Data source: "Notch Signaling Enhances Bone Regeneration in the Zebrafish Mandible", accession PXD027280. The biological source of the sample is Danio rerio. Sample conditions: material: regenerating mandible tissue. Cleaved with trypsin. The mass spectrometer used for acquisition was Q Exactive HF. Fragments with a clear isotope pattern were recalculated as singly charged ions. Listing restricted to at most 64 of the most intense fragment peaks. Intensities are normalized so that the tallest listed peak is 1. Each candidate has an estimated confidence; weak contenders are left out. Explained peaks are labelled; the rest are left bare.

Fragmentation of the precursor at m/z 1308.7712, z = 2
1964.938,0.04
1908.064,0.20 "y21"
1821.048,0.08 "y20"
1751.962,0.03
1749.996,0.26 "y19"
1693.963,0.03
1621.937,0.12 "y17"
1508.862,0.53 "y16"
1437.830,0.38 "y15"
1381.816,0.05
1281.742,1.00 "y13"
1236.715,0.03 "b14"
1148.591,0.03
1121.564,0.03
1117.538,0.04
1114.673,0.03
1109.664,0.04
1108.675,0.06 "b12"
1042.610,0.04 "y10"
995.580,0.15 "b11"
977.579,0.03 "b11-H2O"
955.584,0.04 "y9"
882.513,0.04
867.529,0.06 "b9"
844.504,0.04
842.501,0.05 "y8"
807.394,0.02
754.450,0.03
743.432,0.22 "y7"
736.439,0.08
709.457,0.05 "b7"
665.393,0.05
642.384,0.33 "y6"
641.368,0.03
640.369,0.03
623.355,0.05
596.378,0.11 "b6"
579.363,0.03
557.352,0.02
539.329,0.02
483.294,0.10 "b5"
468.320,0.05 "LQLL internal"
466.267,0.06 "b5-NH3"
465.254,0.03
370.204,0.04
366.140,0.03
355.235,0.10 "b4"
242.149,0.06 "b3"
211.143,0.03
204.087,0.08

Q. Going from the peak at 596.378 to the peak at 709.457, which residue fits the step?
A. The spacing of 113.079 matches leucine or isoleucine (L/I), whose residue mass is 113.084.

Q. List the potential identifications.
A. LGALQLLSAGAIAGVPAASLVTPADVIK
Confidence: 0.99